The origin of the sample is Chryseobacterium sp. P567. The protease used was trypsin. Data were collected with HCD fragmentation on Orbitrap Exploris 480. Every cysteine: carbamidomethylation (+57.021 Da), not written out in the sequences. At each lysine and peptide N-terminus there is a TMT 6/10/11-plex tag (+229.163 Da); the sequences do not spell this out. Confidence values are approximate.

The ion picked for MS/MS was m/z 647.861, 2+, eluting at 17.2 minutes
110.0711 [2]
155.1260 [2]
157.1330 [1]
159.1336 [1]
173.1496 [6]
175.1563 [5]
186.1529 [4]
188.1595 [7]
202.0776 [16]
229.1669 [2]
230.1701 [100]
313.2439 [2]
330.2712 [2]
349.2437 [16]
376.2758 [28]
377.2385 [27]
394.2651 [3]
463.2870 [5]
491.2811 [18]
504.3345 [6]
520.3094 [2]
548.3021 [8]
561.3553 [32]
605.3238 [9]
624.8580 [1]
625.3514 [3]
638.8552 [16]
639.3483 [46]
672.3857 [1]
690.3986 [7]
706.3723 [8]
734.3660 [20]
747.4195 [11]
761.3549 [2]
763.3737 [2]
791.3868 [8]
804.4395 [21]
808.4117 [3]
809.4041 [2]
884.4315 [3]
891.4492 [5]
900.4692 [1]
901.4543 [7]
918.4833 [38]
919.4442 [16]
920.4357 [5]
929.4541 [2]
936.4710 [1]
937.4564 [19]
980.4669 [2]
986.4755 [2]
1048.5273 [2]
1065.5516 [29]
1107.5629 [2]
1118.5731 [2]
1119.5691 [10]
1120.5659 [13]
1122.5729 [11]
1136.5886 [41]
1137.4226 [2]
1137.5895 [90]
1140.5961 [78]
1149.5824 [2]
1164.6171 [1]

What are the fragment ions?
{"y1": 376.2758, "y2": 504.3345, "y3": 561.3553, "y4": 690.3986, "y5": 747.4195, "y6": 804.4395, "y7": 918.4833, "b1": 377.2385, "b2": 491.2811, "b3": 548.3021, "b4": 605.3238, "b5": 734.3660, "b6": 791.3868, "b7": 919.4442, "y4-H2O": 672.3857, "y7-H2O": 900.4692, "a1": 349.2437, "a2": 463.2870, "a3": 520.3094, "a5": 706.3723, "a7": 891.4492, "precursor-H2O^2": 638.8552, "precursor-NH3^2": 639.3483, "tag ion": 230.1701}

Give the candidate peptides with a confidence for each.
FNGGEGQK (prob. 0.99)

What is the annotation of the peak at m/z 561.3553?
The m/z 561.3553 peak is y3, meaning the last 3 residues (GQK), charge 1+.

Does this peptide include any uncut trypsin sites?
No missed sites.

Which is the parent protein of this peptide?
Uncharacterized protein (EG352_20525, A0A1Z3VX22, Chryseobacterium indologenes), residues 12 to 19 (shared; other genes: 11).